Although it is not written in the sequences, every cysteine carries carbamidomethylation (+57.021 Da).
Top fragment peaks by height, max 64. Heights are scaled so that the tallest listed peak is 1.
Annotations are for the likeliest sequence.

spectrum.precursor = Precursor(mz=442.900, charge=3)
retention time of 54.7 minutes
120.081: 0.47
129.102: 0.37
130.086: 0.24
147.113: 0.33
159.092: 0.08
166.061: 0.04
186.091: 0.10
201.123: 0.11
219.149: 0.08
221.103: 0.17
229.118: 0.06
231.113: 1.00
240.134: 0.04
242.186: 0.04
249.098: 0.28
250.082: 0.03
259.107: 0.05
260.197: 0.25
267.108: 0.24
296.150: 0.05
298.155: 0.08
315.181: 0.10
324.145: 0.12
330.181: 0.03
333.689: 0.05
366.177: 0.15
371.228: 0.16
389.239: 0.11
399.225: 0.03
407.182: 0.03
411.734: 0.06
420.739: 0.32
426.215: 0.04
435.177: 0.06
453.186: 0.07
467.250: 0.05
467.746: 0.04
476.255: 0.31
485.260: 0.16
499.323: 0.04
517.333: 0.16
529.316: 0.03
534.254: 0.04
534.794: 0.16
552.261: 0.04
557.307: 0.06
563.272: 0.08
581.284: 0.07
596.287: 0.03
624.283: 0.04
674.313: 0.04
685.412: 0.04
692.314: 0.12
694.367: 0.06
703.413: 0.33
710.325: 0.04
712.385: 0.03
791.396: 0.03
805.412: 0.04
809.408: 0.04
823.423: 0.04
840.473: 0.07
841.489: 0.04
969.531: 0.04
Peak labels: 147.113 (y1), 260.197 (y2), 389.239 (y3), 517.333 (y4), 703.413 (y5), 840.473 (y6), 420.739 (y6²⁺), 485.260 (y7²⁺), 534.794 (y8²⁺), 259.107 (b2), 624.283 (b5), 534.254 (b8²⁺), 129.102 (y1-H2O), 130.086 (y1-NH3), 242.186 (y2-H2O), 371.228 (y3-H2O), 499.323 (y4-H2O), 411.734 (y6-H2O²⁺), 476.255 (y7-H2O²⁺), 231.113 (a2), 330.181 (a3), 201.123 (int VE-CO), 229.118 (int VE), 249.098 (int EH-H2O), 267.108 (int EH), 296.150 (int HW-CO), 315.181 (int WK), 324.145 (int HW), 366.177 (int VEH), 435.177 (int EHW-H2O), 453.186 (int EHW), 557.307 (int WKEL), 581.284 (int EHWK), 120.081 (immonium F), 159.092 (immonium W)
Best hit: [Gln->pyro-Glu]-QFVEHWKELK
Posterior probability: 99%
PTMs: cyclisation to pyroglutamate on the N-terminus
Backbone bonds with an ion: 8 of 9
Source protein: Spectrin alpha chain, non-erythrocytic 1 (SPTAN1, Q13813)
Protein's organism: Homo sapiens
Residues whose order the peaks leave open: Q1-F2

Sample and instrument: The analysed material came from Homo sapiens. Sample conditions: clinical group: histologically normal; time: fetal; material: gut; extract: basic reversed-phase peptide fractionation; method: basic reversed-phase fractionation, LTQ Orbitrap Elite; fraction: 11. Precursor fragmentation: HCD.